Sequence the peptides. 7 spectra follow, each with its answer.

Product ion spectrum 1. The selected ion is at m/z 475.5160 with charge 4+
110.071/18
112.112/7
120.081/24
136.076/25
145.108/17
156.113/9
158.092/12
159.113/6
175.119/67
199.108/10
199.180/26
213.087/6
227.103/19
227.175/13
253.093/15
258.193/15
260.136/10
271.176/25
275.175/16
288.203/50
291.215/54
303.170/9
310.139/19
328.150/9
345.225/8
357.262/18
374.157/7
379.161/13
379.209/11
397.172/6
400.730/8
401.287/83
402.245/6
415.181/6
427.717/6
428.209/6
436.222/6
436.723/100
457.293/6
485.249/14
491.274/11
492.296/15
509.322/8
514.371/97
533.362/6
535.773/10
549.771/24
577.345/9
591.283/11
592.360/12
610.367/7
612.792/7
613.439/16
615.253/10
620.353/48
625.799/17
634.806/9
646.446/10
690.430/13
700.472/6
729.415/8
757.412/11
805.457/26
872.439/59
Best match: [iTRAQ4plex]-LSFQHDPETSVLILR (confidence 0.99)
Modified residues: an iTRAQ 4-plex tag on the N-terminus; Organism: Mus musculus
Ion assignments:
immonium H	110.071
immonium F	120.081
tag ion	145.108
y_1-NH3+	158.092
y_1+	175.119
internal-PE-CO	199.108
internal-LI-CO	199.180
internal-DP	213.087
internal-PE	227.103
internal-LI	227.175
internal-HD	253.093
b_1+	258.193
y_2-NH3+	271.176
y_2+	288.203
internal-PET-H2O	310.139
internal-PET	328.150
b_2+	345.225
b_5++	379.209
y_3+	401.287
internal-PETS	415.181
b_6-H2O++	427.717
b_6-NH3++	428.209
b_6++	436.723
b_7++	485.249
b_3+	492.296
y_4+	514.371
b_8++	549.771
b_9-H2O++	591.283
a_4+	592.360
y_5+	613.439
b_4+	620.353
b_10-H2O++	634.806
y_6+	700.472
a_5+	729.415
b_5+	757.412
b_6+	872.439

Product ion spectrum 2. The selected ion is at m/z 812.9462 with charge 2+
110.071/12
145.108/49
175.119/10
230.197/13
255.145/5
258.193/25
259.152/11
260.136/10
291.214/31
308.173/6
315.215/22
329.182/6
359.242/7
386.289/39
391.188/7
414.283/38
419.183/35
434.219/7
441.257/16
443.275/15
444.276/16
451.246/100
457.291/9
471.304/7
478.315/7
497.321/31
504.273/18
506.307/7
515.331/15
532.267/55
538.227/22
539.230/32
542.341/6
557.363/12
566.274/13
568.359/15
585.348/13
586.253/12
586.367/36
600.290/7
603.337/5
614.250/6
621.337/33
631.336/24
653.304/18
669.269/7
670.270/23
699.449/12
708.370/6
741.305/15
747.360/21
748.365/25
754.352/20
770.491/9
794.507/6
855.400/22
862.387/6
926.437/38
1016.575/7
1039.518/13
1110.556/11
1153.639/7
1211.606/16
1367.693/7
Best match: [iTRAQ4plex]-IGVTAIATTSDC[Carbamidomethyl]K[iTRAQ4plex] (confidence 0.99)
Modified residues: an iTRAQ 4-plex tag on the N-terminus, carbamidomethylation on C12 and an iTRAQ 4-plex tag on K13; Organism: Mus musculus
Ion assignments:
tag ion	145.108
a_1+	230.197
b_1+	258.193
y_1+	291.214
b_2+	315.215
internal-GVTA	329.182
a_3+	386.289
b_3+	414.283
y_2-NH3+	434.219
y_2+	451.246
b_4-H2O+	497.321
b_4+	515.331
y_3+	566.274
b_5-H2O+	568.359
b_5+	586.367
y_4+	653.304
b_6+	699.449
y_5+	754.352
b_7+	770.491
y_6+	855.400
y_7+	926.437
y_8+	1039.518
y_9+	1110.556
y_10+	1211.606
y_12+	1367.693

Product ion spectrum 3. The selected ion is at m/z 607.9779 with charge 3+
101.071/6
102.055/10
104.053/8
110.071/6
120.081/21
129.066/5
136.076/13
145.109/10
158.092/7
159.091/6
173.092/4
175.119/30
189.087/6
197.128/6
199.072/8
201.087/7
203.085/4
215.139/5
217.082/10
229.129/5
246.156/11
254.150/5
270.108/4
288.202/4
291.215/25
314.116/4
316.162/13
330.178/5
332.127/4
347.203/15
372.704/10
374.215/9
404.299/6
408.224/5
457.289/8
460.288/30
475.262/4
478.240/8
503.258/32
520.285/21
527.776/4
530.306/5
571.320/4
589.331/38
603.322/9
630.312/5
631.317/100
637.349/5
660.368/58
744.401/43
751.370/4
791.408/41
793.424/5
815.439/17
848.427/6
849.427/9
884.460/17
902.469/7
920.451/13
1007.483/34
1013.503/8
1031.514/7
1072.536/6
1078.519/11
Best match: [iTRAQ4plex]-TQEQLASEMAELTAR (confidence 0.99)
Modified residues: an iTRAQ 4-plex tag on the N-terminus; Organism: Mus musculus
Ion assignments:
immonium Q	101.071
immonium E	102.055
immonium M	104.053
tag ion	145.109
y_1-NH3+	158.092
internal-TA	173.092
y_1+	175.119
internal-SE-CO	189.087
internal-LT-H2O	197.128
internal-SE-H2O	199.072
internal-AE	201.087
internal-MA	203.085
internal-LT	215.139
internal-SE	217.082
y_2-NH3+	229.129
b_1+	246.156
internal-EMA-H2O	314.116
y_3-NH3+	330.178
internal-EMA	332.127
y_3+	347.203
b_2+	374.215
y_4+	460.288
a_3+	475.262
b_3+	503.258
y_5-H2O+	571.320
y_5+	589.331
a_4+	603.322
b_4+	631.317
y_6+	660.368
b_5+	744.401
y_7+	791.408
b_6+	815.439
b_7-H2O+	884.460
b_7+	902.469
y_8+	920.451
y_9+	1007.483
b_8-H2O+	1013.503
b_8+	1031.514
y_10+	1078.519

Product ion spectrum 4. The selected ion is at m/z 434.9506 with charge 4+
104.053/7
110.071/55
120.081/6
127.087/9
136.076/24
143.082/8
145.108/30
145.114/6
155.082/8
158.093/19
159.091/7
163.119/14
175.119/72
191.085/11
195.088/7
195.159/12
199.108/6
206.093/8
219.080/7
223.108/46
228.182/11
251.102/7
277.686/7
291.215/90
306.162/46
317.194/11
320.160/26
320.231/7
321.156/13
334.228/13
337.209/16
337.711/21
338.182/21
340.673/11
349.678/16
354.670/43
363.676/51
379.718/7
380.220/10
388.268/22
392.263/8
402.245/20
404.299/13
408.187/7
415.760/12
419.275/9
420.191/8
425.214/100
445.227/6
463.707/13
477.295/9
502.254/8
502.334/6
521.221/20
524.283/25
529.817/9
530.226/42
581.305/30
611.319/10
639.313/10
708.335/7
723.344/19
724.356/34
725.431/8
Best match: [iTRAQ4plex]-YHGHSMSDPGVSYR (confidence 0.90)
Modified residues: an iTRAQ 4-plex tag on the N-terminus; Organism: Mus musculus
Ion assignments:
immonium M	104.053
immonium H	110.071
internal-PG-CO	127.087
immonium Y	136.076
tag ion	145.108
internal-PG	155.082
y_1-NH3+	158.093
y_1+	175.119
internal-SM-CO	191.085
internal-HG	195.088
internal-SM	219.080
internal-SY-CO	223.108
internal-SY	251.102
b_4++	320.160
y_2-NH3+	321.156
y_2+	338.182
b_5-H2O++	354.670
b_5++	363.676
y_3-NH3+	408.187
b_6-H2O++	420.191
y_3+	425.214
b_2+	445.227
b_7-H2O++	463.707
b_3+	502.254
b_8-H2O++	521.221
y_4+	524.283
b_8++	530.226
y_5+	581.305
a_4+	611.319
b_4+	639.313
b_5-H2O+	708.335

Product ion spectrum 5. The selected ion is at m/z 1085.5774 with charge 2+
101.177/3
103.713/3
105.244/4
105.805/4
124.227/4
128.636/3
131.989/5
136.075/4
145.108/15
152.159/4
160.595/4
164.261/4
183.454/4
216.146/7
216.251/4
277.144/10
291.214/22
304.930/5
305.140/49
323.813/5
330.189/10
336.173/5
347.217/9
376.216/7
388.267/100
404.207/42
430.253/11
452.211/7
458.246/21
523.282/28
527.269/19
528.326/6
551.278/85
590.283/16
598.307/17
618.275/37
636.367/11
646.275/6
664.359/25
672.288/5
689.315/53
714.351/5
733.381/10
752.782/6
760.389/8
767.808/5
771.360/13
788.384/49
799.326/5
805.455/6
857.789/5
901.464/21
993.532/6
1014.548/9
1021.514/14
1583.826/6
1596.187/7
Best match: [iTRAQ4plex]-ANQC[Carbamidomethyl]AVILYTSGTTGTPK[iTRAQ4plex] (confidence 0.99)
Modified residues: an iTRAQ 4-plex tag on the N-terminus, carbamidomethylation on C4 and an iTRAQ 4-plex tag on K18; Organism: Mus musculus
Ion assignments:
immonium Y	136.075
tag ion	145.108
b_1+	216.146
y_1+	291.214
b_2+	330.189
y_2+	388.267
a_3+	430.253
b_3+	458.246
y_4-H2O+	528.326
a_4+	590.283
b_4+	618.275
b_5-NH3+	672.288
b_5+	689.315
a_6+	760.389
b_6-NH3+	771.360
b_6+	788.384
y_7+	805.455
b_7+	901.464
y_9+	993.532
b_8+	1014.548

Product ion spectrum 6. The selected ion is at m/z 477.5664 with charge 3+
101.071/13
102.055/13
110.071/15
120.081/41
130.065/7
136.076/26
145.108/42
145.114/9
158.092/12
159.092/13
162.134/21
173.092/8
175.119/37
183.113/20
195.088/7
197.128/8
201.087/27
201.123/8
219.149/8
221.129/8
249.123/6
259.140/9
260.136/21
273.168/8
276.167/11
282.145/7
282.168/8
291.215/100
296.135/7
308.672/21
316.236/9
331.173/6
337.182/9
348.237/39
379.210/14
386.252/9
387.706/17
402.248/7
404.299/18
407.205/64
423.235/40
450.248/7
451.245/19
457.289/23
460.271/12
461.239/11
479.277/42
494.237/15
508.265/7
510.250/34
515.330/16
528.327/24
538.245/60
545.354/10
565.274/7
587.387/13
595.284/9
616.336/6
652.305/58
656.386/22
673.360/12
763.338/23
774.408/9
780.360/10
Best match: [iTRAQ4plex]-DFMIQGGDFTR (confidence 0.99)
Modified residues: an iTRAQ 4-plex tag on the N-terminus; Organism: Mus musculus
Ion assignments:
immonium Q	101.071
immonium F	120.081
tag ion	145.108
y_1-NH3+	158.092
y_1+	175.119
y_2-NH3+	259.140
b_1+	260.136
y_2+	276.167
a_2+	379.210
b_2+	407.205
y_3+	423.235
a_3+	510.250
b_3+	538.245
y_5+	595.284
y_6+	652.305
y_7-NH3+	763.338
y_7+	780.360

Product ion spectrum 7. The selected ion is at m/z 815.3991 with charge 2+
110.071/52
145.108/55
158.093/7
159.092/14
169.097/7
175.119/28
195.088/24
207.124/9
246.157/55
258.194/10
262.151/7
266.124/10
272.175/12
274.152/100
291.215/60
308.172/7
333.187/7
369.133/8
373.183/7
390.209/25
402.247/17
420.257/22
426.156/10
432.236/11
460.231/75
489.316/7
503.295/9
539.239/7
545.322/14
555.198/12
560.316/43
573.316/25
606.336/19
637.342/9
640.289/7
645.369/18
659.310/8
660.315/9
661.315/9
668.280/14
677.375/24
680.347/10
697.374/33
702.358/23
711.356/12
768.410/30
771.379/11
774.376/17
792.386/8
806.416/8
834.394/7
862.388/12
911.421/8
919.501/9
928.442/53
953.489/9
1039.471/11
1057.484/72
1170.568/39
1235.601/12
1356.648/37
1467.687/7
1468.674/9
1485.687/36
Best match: [iTRAQ4plex]-EWIEC[Carbamidomethyl]AHGIGGTR (confidence 0.99)
Modified residues: an iTRAQ 4-plex tag on the N-terminus and carbamidomethylation on C5; Organism: Mus musculus
Ion assignments:
immonium H	110.071
tag ion	145.108
y_1-NH3+	158.093
immonium W	159.092
y_1+	175.119
internal-HG	195.088
a_1+	246.157
internal-AHG	266.124
b_1+	274.152
internal-HGI	308.172
y_3+	333.187
internal-C[Carbamidomethyl]AH	369.133
y_4-NH3+	373.183
y_4+	390.209
internal-C[Carbamidomethyl]AHG	426.156
a_2+	432.236
b_2+	460.231
y_5+	503.295
a_3+	545.322
y_6+	560.316
b_3+	573.316
y_7-NH3+	680.347
y_7+	697.374
b_4+	702.358
y_8+	768.410
a_5+	834.394
b_5+	862.388
y_9-NH3+	911.421
y_9+	928.442
y_10-H2O+	1039.471
y_10+	1057.484
y_11+	1170.568
y_12+	1356.648

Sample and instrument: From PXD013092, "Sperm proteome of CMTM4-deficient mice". organism=Mus musculus. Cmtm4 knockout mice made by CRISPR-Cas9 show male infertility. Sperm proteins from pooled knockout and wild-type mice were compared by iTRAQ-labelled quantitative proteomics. Conditions of this sample: material: sperm; itraq mix: Cmtm4 knockout and wild type. Digestion enzyme: trypsin. Run on Q Exactive.